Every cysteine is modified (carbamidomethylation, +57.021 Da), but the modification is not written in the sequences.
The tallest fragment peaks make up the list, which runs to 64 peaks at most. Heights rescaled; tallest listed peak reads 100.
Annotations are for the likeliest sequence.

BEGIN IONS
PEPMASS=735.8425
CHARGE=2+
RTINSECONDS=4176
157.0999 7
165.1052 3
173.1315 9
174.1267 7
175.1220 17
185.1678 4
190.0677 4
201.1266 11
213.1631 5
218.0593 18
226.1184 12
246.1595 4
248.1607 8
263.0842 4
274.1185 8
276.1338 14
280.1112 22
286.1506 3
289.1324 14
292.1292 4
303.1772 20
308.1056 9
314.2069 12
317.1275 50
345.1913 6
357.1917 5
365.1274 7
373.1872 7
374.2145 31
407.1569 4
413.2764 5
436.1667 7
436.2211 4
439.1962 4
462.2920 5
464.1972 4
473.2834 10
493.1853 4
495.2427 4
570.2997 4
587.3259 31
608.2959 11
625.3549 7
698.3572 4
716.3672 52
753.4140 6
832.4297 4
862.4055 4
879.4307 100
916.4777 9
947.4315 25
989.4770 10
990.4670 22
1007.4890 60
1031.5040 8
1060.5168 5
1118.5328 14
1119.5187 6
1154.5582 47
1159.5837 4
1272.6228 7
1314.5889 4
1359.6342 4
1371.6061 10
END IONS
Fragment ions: 303.18: y3; 374.21: y4; 473.28: y5; 587.33: y6; 716.37: y7; 879.43: y8; 1007.49: y9; 1154.56: y10; 1314.59: y11; 1371.61: y12; 317.13: b3; 464.20: b4; 286.15: y3-NH3; 357.19: y4-NH3; 570.30: y6-NH3; 698.36: y7-H2O; 862.41: y8-NH3; 989.48: y9-H2O; 990.47: y9-NH3; 495.24: y9-H2O++; 289.13: a3; 218.06: int. GC; 276.13: int. FQ; 280.11: int. CF-CO; 292.13: int. QY; 308.11: int. CF; 365.13: int. GCF; 407.16: int. YEN; 436.17: int. CFQ; 439.20: int. FQY; 493.19: int. GCFQ
Best match: VGCFQYENVAGAR, probability 0.99
Molecular formula: C63H95N19O20S
Calculated mass: 1469.6721 Da
Mass error: -1.2 ppm
Bond coverage: 10 of 12
From protein: Ribosomal protein uS12 methylthiotransferase RimO (rimO, Q5LUV8)
Residues: 355-367
Organism: Ruegeria pomeroyi

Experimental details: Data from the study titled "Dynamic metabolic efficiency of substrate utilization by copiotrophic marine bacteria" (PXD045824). The study covers Alteromonas macleodii and Ruegeria pomeroyi DSS-3. Two copiotrophic marine bacteria, Ruegeria pomeroyi DSS-3 and Alteromonas macleodii MIT1002, were grown in batch culture on glucose, acetate, or both at equal carbon equivalents. Growth, uptake, respiration and gene and protein expression were followed through the growth cycle to understand determinants of bacterial growth and carbon use efficiency. Proteomes of biological triplicates were measured by label-free LC-MS/MS. Recorded for this sample: strain: DSS-3; material: cells; medium: glucose + acetate. Protein cleavage by trypsin. Acquisition instrument: Orbitrap Fusion.